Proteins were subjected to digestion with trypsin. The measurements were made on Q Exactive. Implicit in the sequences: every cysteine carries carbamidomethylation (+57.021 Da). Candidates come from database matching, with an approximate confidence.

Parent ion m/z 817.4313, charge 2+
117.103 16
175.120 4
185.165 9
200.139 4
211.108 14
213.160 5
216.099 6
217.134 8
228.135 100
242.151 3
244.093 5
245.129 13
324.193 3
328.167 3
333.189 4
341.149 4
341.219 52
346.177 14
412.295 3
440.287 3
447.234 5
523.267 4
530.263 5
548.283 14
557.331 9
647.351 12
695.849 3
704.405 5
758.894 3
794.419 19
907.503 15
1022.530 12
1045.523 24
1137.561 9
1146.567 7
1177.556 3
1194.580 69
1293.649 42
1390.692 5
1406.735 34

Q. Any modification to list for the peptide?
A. No reportable modification.

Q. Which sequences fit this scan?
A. VQLVGDDLFVTNSAR (99%)

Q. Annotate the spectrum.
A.
175.120  y1
185.165  int. LV-28
200.139  a2
211.108  b2-17
213.160  int. LV
216.099  int. TN
228.135  b2
242.151  int. QL
324.193  b3-17
333.189  y3
341.219  b3
412.295  a4
440.287  b4
447.234  y4
548.283  y5
647.351  y6
758.894  y14-18^2
794.419  y7
907.503  y8
1022.530  y9
1137.561  y10
1177.556  y11-17
1194.580  y11
1293.649  y12
1406.735  y13
Likely also present: NEPFTPEDFPAIEK (2+, m/z 817.39): b2 244.093, b3 341.149, y5 557.331, y6 704.405, y9 1045.523, y10 1146.567, y12 1390.692